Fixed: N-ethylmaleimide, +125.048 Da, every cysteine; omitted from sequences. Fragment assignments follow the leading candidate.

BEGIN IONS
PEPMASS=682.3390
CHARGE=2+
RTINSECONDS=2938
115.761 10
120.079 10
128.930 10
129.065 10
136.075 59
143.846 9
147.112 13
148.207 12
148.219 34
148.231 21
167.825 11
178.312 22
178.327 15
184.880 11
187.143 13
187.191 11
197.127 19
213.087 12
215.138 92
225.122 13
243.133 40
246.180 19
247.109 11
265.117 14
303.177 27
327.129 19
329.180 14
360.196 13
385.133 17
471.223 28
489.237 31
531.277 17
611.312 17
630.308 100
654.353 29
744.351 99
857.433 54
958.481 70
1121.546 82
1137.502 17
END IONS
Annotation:
147.112,y1
246.180,y2
630.308,y6
744.351,y7
857.433,y8
958.481,y9
1121.546,y10
243.133,b2
225.122,b2-H2O
489.237,b4-H2O
215.138,a2
213.087,internal PD
265.117,internal YT
327.129,internal NPD
329.180,internal TLN
385.133,internal PDGD
136.075,imm. Y
Sequences that fit:
  EIYTLNPDGDVK (99%)
Chemical formula: C60H94N14O22
Error: -2.4 ppm
Matched intensity: 67%
Backbone bonds with an ion: 7 of 11
Observed mass: 1362.663 Da

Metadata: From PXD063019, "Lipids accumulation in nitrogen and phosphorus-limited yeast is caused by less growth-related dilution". The study covers Yarrowia lipolytica and Rhodotorula toruloides. Recorded for this sample: strain: IFO0880; material: cells; method: label-free data-dependent acquisition, Orbitrap Fusion Lumos. The enzyme used for digestion was trypsin. Fragmentation = HCD.